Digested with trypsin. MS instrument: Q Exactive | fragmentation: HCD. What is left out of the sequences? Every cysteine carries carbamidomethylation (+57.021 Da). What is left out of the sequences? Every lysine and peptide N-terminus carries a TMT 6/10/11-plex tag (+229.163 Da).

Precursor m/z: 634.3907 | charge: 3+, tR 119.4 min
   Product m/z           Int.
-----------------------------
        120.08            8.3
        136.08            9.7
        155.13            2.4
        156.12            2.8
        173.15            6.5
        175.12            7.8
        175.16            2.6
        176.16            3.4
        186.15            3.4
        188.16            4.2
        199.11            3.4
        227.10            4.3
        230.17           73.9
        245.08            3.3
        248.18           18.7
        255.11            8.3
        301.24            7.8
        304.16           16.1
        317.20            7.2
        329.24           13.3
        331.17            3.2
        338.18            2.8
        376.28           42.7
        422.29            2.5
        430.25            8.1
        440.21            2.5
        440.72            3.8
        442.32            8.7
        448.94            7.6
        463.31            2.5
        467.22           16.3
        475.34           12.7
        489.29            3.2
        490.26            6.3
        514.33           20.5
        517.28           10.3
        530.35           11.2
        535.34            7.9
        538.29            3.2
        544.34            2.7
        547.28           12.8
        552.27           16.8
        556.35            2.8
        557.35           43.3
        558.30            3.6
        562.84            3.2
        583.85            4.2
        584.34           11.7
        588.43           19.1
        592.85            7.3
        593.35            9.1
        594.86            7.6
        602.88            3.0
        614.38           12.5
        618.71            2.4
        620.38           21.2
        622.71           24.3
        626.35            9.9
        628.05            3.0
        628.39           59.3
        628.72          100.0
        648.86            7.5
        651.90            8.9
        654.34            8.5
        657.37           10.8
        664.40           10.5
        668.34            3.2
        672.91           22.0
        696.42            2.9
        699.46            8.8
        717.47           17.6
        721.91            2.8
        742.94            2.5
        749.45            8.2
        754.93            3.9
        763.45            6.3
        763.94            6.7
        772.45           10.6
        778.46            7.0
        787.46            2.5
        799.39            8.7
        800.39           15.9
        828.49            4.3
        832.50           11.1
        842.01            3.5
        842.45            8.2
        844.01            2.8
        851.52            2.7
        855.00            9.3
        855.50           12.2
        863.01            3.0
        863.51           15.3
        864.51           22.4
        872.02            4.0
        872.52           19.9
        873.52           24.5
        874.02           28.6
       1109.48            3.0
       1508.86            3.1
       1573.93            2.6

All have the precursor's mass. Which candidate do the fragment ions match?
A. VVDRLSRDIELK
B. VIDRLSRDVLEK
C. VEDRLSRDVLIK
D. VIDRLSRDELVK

Answer: D
Matched b and y ions per candidate: 3 for A, 11 for B, 3 for C and 14 for D.

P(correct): 99%
Identified fragments:
y1 +K 376.28
y2 +V 475.34
y3 +L 588.43
y4 +E 717.47
y5 +D 832.50
y8^2 +LSR 594.86
y9^2 +R 672.91
y9^3 448.94
b1 +V 329.24
b2 +I 442.32
b3 +D 557.35
b7^2 535.34
b8^2 +D 592.85
b9^2 +E 657.37
b11^2 +LV 763.45
y4-18 699.46
y9-17^2 664.40
y10-17^2 721.91
y11-17^2 778.46
b4-17 696.42
b8-18^2 583.85
b8-17^2 584.34
b9-17^2 648.86
b11-17 1508.86
b11-17^2 754.93
a1 301.24
precursor-18^3 628.39
precursor-17^3 628.72
internal-DE 245.08
cleaved tag 230.17
b8^2 isotope 593.35